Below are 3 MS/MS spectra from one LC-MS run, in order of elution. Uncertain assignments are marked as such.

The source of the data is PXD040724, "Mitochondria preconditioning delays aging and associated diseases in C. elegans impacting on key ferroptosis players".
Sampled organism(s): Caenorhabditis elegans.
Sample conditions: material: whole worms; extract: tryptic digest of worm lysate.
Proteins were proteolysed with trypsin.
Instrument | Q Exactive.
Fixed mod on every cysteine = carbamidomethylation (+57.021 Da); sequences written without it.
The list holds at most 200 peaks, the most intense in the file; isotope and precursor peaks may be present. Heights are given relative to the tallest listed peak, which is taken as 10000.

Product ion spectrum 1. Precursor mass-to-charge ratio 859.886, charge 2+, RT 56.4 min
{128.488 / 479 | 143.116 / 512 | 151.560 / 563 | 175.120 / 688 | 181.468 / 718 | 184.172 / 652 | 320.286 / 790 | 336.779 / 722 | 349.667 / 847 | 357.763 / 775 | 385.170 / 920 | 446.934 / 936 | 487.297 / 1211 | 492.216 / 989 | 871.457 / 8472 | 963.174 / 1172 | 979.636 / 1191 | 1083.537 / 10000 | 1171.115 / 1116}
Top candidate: LSNCCPDPTADAAAVR isolated at M+1 (strong, 85%) / LSN[Deamidated]CCPDPTADAAAVR (very weak, 5%)
The 1 Da shift has two readings: isotope or deamidation.
Fragment ions, assuming the first: 175.120 -> y1 | 487.297 -> y5 | 871.457 -> y9 | 1083.537 -> y11 | 385.170 -> internal DPTA

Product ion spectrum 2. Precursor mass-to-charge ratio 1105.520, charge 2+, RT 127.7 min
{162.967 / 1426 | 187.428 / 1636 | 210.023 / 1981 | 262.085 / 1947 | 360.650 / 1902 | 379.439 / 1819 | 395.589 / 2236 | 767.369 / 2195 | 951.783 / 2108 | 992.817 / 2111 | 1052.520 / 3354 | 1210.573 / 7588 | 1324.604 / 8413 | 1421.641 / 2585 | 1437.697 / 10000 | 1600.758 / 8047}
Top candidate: TCFSLYLNGTAVDNYSEVR isolated at M+1 (strong, 90%)
Fragment ions: 767.369 -> y6 | 1210.573 -> y11 | 1324.604 -> y12 | 1437.697 -> y13 | 1600.758 -> y14 | 262.085 -> b2

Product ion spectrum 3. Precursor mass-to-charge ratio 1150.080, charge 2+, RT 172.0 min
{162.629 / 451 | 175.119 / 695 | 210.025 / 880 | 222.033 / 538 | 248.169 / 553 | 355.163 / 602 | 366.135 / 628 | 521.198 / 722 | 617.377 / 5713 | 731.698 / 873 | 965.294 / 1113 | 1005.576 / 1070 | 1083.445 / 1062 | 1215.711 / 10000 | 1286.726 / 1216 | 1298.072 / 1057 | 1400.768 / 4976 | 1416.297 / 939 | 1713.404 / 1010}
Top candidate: MFSGFNDVNAPLSSLTPVFVR isolated at M+1 (moderate, 75%) / MFSGFN[Deamidated]DVNAPLSSLTPVFVR (very weak, 10%)
The 1 Da shift has two readings: isotope or deamidation.
Fragment ions, assuming the first: 175.119 -> y1 | 617.377 -> y5 | 1005.576 -> y9 | 1215.711 -> y11 | 1286.726 -> y12 | 1400.768 -> y13 | 1083.445 -> b10